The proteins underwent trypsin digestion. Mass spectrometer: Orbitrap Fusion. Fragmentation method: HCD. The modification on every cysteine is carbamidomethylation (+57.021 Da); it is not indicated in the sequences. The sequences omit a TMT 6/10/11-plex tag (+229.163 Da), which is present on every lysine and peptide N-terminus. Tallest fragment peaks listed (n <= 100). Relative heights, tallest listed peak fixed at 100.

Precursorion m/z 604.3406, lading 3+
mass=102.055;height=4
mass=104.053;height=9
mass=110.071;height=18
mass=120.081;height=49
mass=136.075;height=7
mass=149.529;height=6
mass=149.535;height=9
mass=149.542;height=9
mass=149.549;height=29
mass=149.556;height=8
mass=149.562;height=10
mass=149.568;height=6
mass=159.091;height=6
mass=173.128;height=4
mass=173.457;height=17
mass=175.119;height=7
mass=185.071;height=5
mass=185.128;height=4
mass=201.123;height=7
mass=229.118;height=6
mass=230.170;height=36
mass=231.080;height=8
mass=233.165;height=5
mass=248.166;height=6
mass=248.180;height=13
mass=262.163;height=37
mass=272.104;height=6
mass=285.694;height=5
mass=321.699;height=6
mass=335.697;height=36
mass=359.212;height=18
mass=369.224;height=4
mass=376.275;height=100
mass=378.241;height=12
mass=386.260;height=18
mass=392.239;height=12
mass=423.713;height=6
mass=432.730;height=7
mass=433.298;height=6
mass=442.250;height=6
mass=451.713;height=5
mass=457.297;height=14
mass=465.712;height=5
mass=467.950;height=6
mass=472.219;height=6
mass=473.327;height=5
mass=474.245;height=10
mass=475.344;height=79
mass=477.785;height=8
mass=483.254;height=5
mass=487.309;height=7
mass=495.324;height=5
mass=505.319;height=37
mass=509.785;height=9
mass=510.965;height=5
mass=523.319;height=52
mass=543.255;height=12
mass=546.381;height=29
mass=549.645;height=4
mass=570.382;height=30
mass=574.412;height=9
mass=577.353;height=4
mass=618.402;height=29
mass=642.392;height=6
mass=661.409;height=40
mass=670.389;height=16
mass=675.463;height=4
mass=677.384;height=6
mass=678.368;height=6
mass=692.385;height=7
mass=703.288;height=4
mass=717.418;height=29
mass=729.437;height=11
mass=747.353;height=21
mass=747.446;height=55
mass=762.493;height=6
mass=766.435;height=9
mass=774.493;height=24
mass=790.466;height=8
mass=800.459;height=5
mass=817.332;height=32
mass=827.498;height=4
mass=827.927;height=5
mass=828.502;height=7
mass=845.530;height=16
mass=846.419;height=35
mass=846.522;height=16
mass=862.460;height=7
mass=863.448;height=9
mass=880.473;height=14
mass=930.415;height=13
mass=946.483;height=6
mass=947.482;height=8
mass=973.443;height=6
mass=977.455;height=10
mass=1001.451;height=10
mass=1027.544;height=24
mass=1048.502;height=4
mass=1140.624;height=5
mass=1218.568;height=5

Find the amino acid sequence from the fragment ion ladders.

The precursor, m/z 604.3406 with charge state 3+, has neutral mass 1810.000 Da.

For the y series, read from the C-terminus and start from water plus a proton (19.018):
y1 376.275: +357.257 = K(+229.16)
y2 505.319: +129.044 = E
y3 618.402: +113.083 = L/I
y4 747.446: +129.044 = E
y5 846.522: +99.076 = V
MH+ minus the last y ion: 964.49 = residues left unassigned

b-ion series, N-terminus onward, starting at 1.007 (a proton):
b2 457.297: +456.290 = tentatively A + R, or L/I + N, or Q + V, after taking off the terminal +229.16, order unknown
b3 570.382: +113.085 = L/I
b4 717.418: +147.036 = M(+15.99)

Across the two ladders, b 717.418 to the complement of y 846.522: 248.07 = tentatively M(+15.99) + T, order unknown

That gives [456.290 Da]LM[+15.9949][248.07 Da]VELEK; these steps do not settle the rest. I and L are not distinguished.

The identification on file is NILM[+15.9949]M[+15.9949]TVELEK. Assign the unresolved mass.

456.290: [+229.1629]-NI, 456.290 by calculation
248.07: M[+15.9949]T, 248.083 by calculation
Peptide mass: 1809.999 Da (calculated).

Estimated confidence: firm
Peak labels: 376.275: y1, 747.446: y4, 505.319: y2, 230.170: whole tag, 570.382: b3, 717.418: b4, 618.402: y3, 846.522: y5, 457.297: b2, 729.437: y4-H2O, 104.053: imm(M), 947.482: b6-H2O, 828.502: y5-H2O, 487.309: y2-H2O, 800.459: b5-CH4SO, 102.055: imm(E)